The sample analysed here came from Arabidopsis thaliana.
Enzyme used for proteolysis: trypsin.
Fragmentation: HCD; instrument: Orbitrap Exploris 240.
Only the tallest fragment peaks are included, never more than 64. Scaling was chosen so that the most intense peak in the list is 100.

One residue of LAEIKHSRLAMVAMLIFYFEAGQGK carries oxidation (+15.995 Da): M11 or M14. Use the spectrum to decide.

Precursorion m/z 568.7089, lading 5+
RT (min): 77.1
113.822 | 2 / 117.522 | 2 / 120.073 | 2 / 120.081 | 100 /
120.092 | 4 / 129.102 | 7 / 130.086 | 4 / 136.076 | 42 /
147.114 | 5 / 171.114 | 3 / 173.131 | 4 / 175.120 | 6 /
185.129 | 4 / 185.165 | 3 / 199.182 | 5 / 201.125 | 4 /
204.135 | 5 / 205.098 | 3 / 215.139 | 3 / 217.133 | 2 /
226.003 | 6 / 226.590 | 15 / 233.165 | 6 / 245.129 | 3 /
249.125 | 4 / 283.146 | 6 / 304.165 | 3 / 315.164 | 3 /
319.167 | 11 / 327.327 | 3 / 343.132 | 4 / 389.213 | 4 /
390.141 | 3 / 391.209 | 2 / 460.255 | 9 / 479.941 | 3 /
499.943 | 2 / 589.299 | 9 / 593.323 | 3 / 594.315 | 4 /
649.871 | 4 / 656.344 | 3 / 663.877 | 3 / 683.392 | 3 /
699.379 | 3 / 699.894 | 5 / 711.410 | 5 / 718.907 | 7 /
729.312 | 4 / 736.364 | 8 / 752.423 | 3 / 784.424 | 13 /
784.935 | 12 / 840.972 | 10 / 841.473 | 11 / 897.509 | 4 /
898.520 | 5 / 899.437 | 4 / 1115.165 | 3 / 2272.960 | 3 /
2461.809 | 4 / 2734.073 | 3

Checked against b12++ at 683.392 and b13++ at 718.907: M11 fits, no fit for M14. The modification is assigned to M11: LAEIKHSRLAM[Oxidation]VAMLIFYFEAGQGK.

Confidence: 0.98
Peak annotations: 147.114 [y1] | 204.135 [y2] | 389.213 [y4] | 460.255 [y5] | 589.299 [y6] | 736.364 [y7] | 899.437 [y8] | 185.129 [b2] | 683.392 [b12++] | 718.907 [b13++] | 784.424 [b14++] | 840.972 [b15++] | 897.509 [b16++] | 129.102 [y1-H2O] | 130.086 [y1-NH3] | 315.164 [y3-NH3] | 171.114 [int(VA)] | 120.081 [immonium F] | 136.076 [immonium Y] | 841.473 [b15++ isotope]